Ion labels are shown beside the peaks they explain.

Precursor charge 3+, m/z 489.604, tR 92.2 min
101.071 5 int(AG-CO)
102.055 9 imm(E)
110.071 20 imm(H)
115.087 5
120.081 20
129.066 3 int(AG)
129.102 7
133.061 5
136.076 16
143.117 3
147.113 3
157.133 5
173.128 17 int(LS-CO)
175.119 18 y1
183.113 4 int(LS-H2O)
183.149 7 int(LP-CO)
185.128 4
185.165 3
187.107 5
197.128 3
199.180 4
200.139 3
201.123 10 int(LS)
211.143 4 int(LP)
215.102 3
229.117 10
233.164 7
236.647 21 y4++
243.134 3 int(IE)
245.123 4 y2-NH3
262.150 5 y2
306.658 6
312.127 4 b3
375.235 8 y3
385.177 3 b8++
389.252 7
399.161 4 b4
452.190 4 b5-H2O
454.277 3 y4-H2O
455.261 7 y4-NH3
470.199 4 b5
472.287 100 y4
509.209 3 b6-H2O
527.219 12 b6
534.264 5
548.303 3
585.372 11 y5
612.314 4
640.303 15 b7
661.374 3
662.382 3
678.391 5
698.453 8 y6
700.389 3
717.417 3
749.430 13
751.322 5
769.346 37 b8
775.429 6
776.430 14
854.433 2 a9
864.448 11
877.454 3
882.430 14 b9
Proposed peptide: SSHSAGIELLPLSR
Conf.: confident, 99%
Modified residues: none | Formula: C63H107N19O21 | Monoisotopic mass: 1465.7889 Da | Backbone bonds with an ion: 11 of 13 | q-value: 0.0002 | Order taken from the database: S1-H3

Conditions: The sample analysed here came from Aedes aegypti aegypti. Sample conditions: material: eggshell from mature ovarian follicles; extract: 6 M guanidine hydrochloride extraction, gel band; time: 4 days after blood meal. Digestion of the proteins employed trypsin. Mass spectrometer used: Q Exactive Plus.